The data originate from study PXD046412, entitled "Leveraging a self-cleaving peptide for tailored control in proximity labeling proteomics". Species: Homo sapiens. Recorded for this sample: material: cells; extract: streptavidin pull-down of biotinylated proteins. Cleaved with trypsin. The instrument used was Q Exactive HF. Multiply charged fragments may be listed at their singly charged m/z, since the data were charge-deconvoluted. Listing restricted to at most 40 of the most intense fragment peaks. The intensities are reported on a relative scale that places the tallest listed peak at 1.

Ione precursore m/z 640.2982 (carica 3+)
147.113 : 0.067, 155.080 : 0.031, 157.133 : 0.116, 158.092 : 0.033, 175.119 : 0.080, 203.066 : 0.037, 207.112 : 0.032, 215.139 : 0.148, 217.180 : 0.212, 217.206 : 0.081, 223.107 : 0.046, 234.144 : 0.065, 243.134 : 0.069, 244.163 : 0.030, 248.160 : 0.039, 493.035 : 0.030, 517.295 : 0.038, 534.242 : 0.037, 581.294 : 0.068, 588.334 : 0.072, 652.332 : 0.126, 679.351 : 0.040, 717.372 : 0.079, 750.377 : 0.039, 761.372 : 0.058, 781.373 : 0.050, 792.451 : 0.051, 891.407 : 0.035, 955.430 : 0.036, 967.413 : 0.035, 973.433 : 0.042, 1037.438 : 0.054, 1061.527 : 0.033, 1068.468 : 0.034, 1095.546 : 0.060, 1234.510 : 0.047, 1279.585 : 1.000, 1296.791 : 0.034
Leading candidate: LVHQNSASDDAEASM(+15.99)ISK
P(correct): 90%
Chemical formula: C77H127N23O32S
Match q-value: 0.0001
Protein: Cullin-1 (CUL1, Q13616)
Protein positions: 474-491
Observed mass: 1917.873 Da
Ions assigned:
147.113 : 0.067 y1, 155.080 : 0.031 ?, 157.133 : 0.116 ?, 158.092 : 0.033 ?, 175.119 : 0.080 ?, 203.066 : 0.037 ?, 207.112 : 0.032 ?, 215.139 : 0.148 ?, 217.180 : 0.212 ?, 217.206 : 0.081 ?, 223.107 : 0.046 ?, 234.144 : 0.065 y2, 243.134 : 0.069 ?, 244.163 : 0.030 ?, 248.160 : 0.039 ?, 493.035 : 0.030 ?, 517.295 : 0.038 y5-CH4SO, 534.242 : 0.037 b10^2, 581.294 : 0.068 y5, 588.334 : 0.072 y6-CH4SO, 652.332 : 0.126 y6, 679.351 : 0.040 b6, 717.372 : 0.079 y7-CH4SO, 750.377 : 0.039 ?, 761.372 : 0.058 ?, 781.373 : 0.050 y7, 792.451 : 0.051 ?, 891.407 : 0.035 ?, 955.430 : 0.036 ?, 967.413 : 0.035 ?, 973.433 : 0.042 ?, 1037.438 : 0.054 ?, 1061.527 : 0.033 ?, 1068.468 : 0.034 ?, 1095.546 : 0.060 ?, 1234.510 : 0.047 ?, 1279.585 : 1.000 ?, 1296.791 : 0.034 ?